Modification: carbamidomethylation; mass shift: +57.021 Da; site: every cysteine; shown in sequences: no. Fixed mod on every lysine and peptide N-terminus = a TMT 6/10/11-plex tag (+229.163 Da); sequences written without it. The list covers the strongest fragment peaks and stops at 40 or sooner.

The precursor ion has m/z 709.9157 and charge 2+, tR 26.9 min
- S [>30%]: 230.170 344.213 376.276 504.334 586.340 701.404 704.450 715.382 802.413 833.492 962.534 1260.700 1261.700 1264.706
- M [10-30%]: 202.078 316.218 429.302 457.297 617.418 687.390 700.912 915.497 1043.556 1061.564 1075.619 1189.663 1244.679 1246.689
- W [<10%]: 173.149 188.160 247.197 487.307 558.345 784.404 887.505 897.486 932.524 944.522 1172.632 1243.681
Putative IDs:
1. NLEESLQK - 99%
Elemental formula: C56[13C]8H109N13[15N]2O20
Theoretical neutral mass: 1417.8182 Da
Error: -1.0 ppm
Bonds covered: 7 of 7
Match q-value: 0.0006
Protein match: Carbamoyl phosphate synthase large chain (carB, A0AAD0YWU3)
Residues: 388-395
Peak annotations:
  376.276 y(1)+
  504.334 y(2)+
  617.418 y(3)+
  704.450 y(4)+
  833.492 y(5)+
  962.534 y(6)+
  1075.619 y(7)+
  344.213 b(1)+
  457.297 b(2)+
  586.340 b(3)+
  715.382 b(4)+
  802.413 b(5)+
  915.497 b(6)+
  1043.556 b(7)+
  487.307 y(2)-NH3+
  944.522 y(6)-H2O+
  784.404 b(5)-H2O+
  897.486 b(6)-H2O+
  316.218 a(1)+
  429.302 a(2)+
  558.345 a(3)+
  687.390 a(4)+
  887.505 a(6)+
  700.912 precursor-H2O++
  701.404 precursor-NH3++
  230.170 cleaved tag

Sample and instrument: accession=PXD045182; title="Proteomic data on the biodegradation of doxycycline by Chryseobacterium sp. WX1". The sample under study is from Chryseobacterium sp. P567. Cells lysed in 8 M urea/1% SDS with sonication, BCA quantified, reduced, alkylated, digested; peptides TMT-labelled, pooled, fractionated by high-pH C18 UPLC; fractions analysed on Orbitrap Exploris 480. The sample: strain: WX1; material: cells; time: 24 h; medium: doxycycline degradation medium. The protease used was trypsin. MS instrument: Orbitrap Exploris 480 | fragmentation: HCD.